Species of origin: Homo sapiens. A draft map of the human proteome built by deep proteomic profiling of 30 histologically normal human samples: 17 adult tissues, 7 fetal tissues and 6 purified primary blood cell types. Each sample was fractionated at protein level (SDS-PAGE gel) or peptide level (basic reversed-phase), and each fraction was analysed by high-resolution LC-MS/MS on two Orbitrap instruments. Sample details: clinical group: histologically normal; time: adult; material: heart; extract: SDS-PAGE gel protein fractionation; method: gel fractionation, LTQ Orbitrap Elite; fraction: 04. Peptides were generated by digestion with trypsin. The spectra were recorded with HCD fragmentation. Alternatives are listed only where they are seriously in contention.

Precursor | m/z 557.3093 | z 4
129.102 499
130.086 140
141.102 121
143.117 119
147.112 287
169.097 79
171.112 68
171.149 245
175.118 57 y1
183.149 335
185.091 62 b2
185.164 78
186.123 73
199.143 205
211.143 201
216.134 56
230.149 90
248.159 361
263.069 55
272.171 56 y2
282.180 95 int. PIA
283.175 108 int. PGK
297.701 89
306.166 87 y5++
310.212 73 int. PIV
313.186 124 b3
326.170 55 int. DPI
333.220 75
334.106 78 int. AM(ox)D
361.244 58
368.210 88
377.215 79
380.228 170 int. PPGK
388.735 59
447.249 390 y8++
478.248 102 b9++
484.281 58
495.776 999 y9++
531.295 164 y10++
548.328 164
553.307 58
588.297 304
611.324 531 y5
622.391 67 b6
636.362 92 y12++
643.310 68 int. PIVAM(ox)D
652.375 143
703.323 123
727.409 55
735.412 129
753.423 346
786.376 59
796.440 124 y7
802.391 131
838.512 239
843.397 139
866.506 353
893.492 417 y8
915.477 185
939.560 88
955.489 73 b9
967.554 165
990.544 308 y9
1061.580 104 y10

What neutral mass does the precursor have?
That works out to 2225.208 Da: (m/z − 1.00728) × 4.

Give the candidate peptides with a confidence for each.
1) PSKPIVAM(ox)DPIAPPGKPQNPR: confident

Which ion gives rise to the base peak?
At m/z 495.776: y9++, corresponding to the last 9 residues (PPGKPQNPR), charge 2+.

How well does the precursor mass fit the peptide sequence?
m/z calculated: 557.3070. Resulting error: +4.1 ppm.